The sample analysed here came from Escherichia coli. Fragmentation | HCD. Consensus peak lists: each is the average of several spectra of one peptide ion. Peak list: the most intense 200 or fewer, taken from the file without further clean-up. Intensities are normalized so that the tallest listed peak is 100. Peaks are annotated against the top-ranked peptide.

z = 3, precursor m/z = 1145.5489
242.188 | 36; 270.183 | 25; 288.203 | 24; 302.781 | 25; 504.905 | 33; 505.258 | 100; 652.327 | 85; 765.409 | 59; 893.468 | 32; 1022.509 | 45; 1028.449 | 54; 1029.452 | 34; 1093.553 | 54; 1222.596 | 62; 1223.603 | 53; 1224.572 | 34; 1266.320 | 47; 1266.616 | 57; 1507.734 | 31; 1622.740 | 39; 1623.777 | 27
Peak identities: 288.203 = y2 +LR, 505.258 = y4 +GC[Carbamidomethyl], 652.327 = y5 +F, 765.409 = y6 +L, 893.468 = y7 +Q, 1022.509 = y8 +E, 1093.553 = y9 +A, 1222.596 = y10 +E, 1507.734 = y12 +WV, 1622.740 = y13 +D, 270.183 = int(VVA), 1223.603 = y10 13C
ID: HAVSADDN[Deamidated]FATLTQVVAADWVEAEQLFGC[Carbamidomethyl]LR
Probability: 85%
Alternatives: none of these - 15%
Modified residues: deamidation on N8 and carbamidomethylation on C29 | Backbone bonds with an ion: 10 of 30 | Protein: Putative Lon protease homolog (ycbZ, P75867) | Protein's organism: Escherichia coli